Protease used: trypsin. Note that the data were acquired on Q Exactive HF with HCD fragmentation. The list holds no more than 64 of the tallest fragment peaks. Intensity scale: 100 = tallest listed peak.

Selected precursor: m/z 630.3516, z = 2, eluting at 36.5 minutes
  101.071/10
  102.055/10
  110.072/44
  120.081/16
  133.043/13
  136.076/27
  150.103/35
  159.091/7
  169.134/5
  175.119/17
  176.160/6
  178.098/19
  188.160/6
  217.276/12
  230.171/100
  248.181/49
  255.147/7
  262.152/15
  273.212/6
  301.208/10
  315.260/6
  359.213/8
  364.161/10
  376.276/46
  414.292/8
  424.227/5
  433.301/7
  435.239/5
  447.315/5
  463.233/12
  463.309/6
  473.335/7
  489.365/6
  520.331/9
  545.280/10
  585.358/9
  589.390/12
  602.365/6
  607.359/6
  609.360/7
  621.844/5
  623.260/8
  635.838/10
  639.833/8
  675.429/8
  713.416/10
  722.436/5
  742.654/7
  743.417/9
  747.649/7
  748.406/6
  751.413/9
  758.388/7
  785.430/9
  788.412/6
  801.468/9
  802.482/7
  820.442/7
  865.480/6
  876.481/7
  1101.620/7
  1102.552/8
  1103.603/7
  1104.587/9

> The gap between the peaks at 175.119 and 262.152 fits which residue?
Peak-to-peak difference 87.033; matches serine (S), residue mass 87.032.

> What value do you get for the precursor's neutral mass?
With 1.00728 as the proton mass, (m/z − 1.00728) × 2 = 1258.689 Da.

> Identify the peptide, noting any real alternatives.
{"(tmt)-LEHLFESR": "confident"}

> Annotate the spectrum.
175.119 = y1; 262.152 = y2; 788.412 = y6; 609.360 = b3; 722.436 = b4; 315.260 = a1; 621.844 = precursor-NH3++; 102.055 = immonium E; 110.072 = immonium H; 120.081 = immonium F; 230.171 = cleaved tag

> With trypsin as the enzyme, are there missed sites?
No site was missed.

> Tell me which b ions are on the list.
b3 and b4.